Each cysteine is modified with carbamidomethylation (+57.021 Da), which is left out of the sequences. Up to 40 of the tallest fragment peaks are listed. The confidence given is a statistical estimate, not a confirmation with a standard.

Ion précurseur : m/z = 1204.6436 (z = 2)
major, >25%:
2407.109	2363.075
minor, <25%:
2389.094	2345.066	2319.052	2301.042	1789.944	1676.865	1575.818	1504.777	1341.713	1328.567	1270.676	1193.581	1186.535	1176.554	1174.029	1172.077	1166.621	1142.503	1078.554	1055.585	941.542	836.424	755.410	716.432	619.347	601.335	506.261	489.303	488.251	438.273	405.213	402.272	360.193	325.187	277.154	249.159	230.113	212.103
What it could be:
#1 YLQTIITAYASQNPQNLSAALK, 99%
Share of listed intensity explained: 28%
Bonds covered: 14 of 21
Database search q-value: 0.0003
From protein: Elongator complex protein 1 (IKI3, Q06706)
Location: 876-897
Measured neutral mass: 2407.273 Da
Residues the ladder does not order: Y1-L2, S11-Q12, P14-Q15, N16-L17, A19-K22
Assigned peaks:
212.103: internal SAA-H2O
230.113: internal SAA
249.159: a2
277.154: b2
402.272: y4
405.213: b3
488.251: b4-H2O
489.303: y5
506.261: b4
601.335: b5-H2O
619.347: b5
716.432: y7
941.542: y9
1055.585: y10
1166.621: y11-NH3
1270.676: y12
1341.713: y13
1504.777: y14
1575.818: y15
1676.865: y16
1789.944: y17

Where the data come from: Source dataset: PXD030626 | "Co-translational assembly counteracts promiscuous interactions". Sampled organism(s): Saccharomyces cerevisiae. Sample conditions: material: affinity pull-down eluate. Cleavage enzyme: trypsin. Instrument for these spectra: Orbitrap Fusion Lumos. Fragments with a clear isotope pattern were recalculated as singly charged ions.